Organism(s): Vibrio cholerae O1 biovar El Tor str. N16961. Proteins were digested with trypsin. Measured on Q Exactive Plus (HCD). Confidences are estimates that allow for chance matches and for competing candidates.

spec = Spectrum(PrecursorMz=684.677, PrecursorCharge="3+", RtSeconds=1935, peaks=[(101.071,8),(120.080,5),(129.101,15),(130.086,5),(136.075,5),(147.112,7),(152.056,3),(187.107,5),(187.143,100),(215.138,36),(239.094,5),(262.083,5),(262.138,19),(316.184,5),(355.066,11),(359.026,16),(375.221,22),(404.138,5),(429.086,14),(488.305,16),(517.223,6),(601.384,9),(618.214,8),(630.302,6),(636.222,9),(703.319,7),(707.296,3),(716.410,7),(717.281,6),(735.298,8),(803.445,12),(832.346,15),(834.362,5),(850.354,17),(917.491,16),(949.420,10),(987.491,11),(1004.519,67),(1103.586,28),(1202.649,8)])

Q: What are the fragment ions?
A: 129.101: y1-H2O; 130.086: y1-NH3; 147.112: y1; 187.107: internal VS; 187.143: a2; 215.138: b2; 262.083: internal GGM[Oxidation]; 262.138: y2; 316.184: b3; 375.221: y3; 404.138: internal SNSD; 488.305: y4; 601.384: y5; 703.319: b8; 716.410: y6; 803.445: y7; 832.346: b9-H2O; 850.354: b9; 917.491: y8; 949.420: b10; 987.491: y9-NH3; 1004.519: y9; 1103.586: y10; 1202.649: y11

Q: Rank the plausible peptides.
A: TITSGEGGM[Oxidation]VVSNSDIIIDK
Match confidence: 99%

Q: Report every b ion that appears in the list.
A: b2, b3, b8, b9 and b10.

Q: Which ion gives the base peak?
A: m/z 187.143, ion a2, the first 2 residues (TI), charge 1+, minus CO.